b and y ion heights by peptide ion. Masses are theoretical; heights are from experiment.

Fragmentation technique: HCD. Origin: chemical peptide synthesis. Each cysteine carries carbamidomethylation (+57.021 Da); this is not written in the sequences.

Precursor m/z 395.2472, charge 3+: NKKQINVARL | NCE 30
132.102(20) (y1)|186.124(70) (b3(2+))|229.658(20) (y4(2+))|243.145(60) (b2)|
250.153(50) (b4(2+))|288.203(80) (y2)|306.695(50) (b5(2+))|359.240(1000) (y3)|
363.716(40) (b6(2+))|371.240(60) (b3)|413.251(20) (b7(2+))|458.309(880) (y4)|
471.298(240) (y8(2+))|499.299(170) (b4)|535.346(290) (y9(2+))|572.352(770) (y5)|
612.383(90) (b5)|685.436(210) (y6)|813.494(190) (y7)|941.589(30) (y8)

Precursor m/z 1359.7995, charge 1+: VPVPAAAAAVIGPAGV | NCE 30
197.128(90) (b2)|296.197(30) (b3)|343.198(120) (y4)|393.250(30) (b4)|
400.219(140) (y5)|464.287(60) (b5)|513.303(120) (y6)|535.324(100) (b6)|
606.361(140) (b7)|612.372(30) (y7)|677.398(220) (b8)|748.435(1000) (b9)|
847.504(570) (b10)|960.588(210) (b11)|1017.609(90) (b12)|1064.610(40) (y13)

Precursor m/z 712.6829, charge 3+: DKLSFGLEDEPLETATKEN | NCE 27
133.061(190) (y1)|244.129(130) (b2)|262.103(40) (y2)|281.645(10) (y5(2+))|
332.169(50) (y6(2+))|357.213(120) (b3)|390.198(180) (y3)|396.690(20) (y7(2+))|
444.245(140) (b4)|445.735(20) (b8(2+))|491.246(390) (y4)|501.759(1000) (y9(2+))|
503.248(40) (b9(2+))|562.283(370) (y5)|566.280(30) (y10(2+))|567.769(110) (b10(2+))|
591.314(130) (b5)|616.296(220) (b11(2+))|648.335(110) (b6)|663.331(710) (y6)|
672.838(60) (b12(2+))|688.315(30) (y12(2+))|737.359(70) (b13(2+))|761.419(250) (b7)|
787.883(30) (b14(2+))|792.373(600) (y7)|823.401(10) (b15(2+))|890.462(160) (b8)|
905.457(150) (y8)|937.973(10) (b17(2+))|1002.510(370) (y9)|1005.489(220) (b9)|
1131.553(20) (y10)|1134.531(490) (b10)|1231.584(20) (b11)|1246.580(20) (y11)|
1344.668(60) (b12)

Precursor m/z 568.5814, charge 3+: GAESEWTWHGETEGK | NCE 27
129.066(330) (b2)|147.113(50) (y1)|204.134(180) (y2)|258.108(80) (b3)|
333.177(30) (y3)|345.140(40) (b4)|379.177(100) (y7(2+))|434.225(60) (y4)|
472.217(110) (y8(2+))|522.741(310) (y9(2+))|615.781(520) (y10(2+))|620.289(190) (y6)|
680.302(220) (y11(2+))|723.818(1000) (y12(2+))|757.348(210) (y7)|788.339(640) (y13(2+))|
943.427(110) (y8)|1044.474(130) (y9)|1230.554(20) (y10)

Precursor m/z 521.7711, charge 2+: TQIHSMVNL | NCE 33
132.102(790) (y1)|230.114(660) (b2)|246.145(650) (y2)|284.148(160) (b5(2+))|
343.198(140) (b3)|345.213(20) (y3)|349.668(90) (b6(2+))|399.202(40) (b7(2+))|
480.257(720) (b4)|567.289(1000) (b5)|698.329(990) (b6)|700.345(50) (y6)|
797.397(800) (b7)|813.429(40) (y7)|911.440(290) (b8)

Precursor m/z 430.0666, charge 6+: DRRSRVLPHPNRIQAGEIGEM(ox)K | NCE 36
147.113(520) (y1)|214.622(10) (b3(2+))|224.461(20) (b5(3+))|240.610(90) (y4(2+))|
257.484(30) (b6(3+))|272.135(20) (b2)|294.148(660) (y2)|295.179(70) (b7(3+))|
297.152(50) (y5(2+))|327.530(300) (b8(3+))|336.188(30) (b5(2+))|373.216(310) (b9(3+))|
385.723(20) (b6(2+))|423.191(100) (y3)|442.265(70) (b7(2+))|480.212(1000) (y4)|
486.917(30) (y13(3+))|490.791(270) (b8(2+))|495.615(50) (b12(3+))|533.310(100) (b13(3+))|
559.320(370) (b9(2+))|575.996(70) (b14(3+))|593.296(60) (y5)|599.675(30) (b15(3+))|
618.682(210) (b16(3+))|661.696(80) (b17(3+))

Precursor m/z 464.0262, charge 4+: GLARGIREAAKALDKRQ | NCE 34
147.076(60) (y1)|171.113(60) (b2)|216.140(70) (y3(2+))|242.150(10) (b3)|
273.653(50) (y4(2+))|303.178(80) (y2)|330.195(120) (y5(2+))|362.732(50) (b7(2+))|
365.714(120) (y6(2+))|398.251(30) (b4)|398.907(350) (b12(3+))|429.761(30) (y7(2+))|
431.272(710) (y3)|436.602(70) (b13(3+))|455.272(50) (b5)|462.772(120) (b9(2+))|
465.280(20) (y8(2+))|474.944(70) (b14(3+))|485.951(10) (y13(3+))|498.291(330) (b10(2+))|
517.642(30) (b15(3+))|546.299(650) (y4)|562.338(1000) (b11(2+))|565.320(20) (y10(2+))|
568.357(20) (b6)|569.676(30) (b16(3+))|597.857(260) (b12(2+))|654.399(20) (b13(2+))|
659.383(210) (y5)|711.912(140) (b14(2+))|730.421(130) (y6)

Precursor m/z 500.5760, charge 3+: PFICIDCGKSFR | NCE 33
175.119(380) (y1)|245.128(590) (b2)|297.672(40) (y5(2+))|322.187(70) (y2)|
358.213(80) (b3)|377.687(360) (y6(2+))|409.219(340) (y3)|435.200(180) (y7(2+))|
491.742(210) (y8(2+))|518.243(140) (b4)|537.314(80) (y4)|571.758(1000) (y9(2+))|
594.336(370) (y5)|628.300(500) (y10(2+))|631.327(40) (b5)|701.834(340) (y11(2+))|
754.366(470) (y6)|869.393(820) (y7)|982.477(460) (y8)|1142.508(340) (y9)

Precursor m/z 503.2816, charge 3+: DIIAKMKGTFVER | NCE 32
175.119(170) (y1)|229.118(310) (b2)|275.653(10) (y4(2+))|304.162(40) (y2)|
326.177(10) (y5(2+))|342.202(50) (b3)|403.230(110) (y3)|418.735(60) (y7(2+))|
484.255(80) (y8(2+))|548.303(330) (y9(2+))|550.298(100) (y4)|583.821(810) (y10(2+))|
640.363(1000) (y11(2+))|651.346(50) (y5)|696.905(20) (y12(2+))|708.367(350) (y6)|
836.462(200) (y7)|967.503(210) (y8)|1095.598(10) (y9)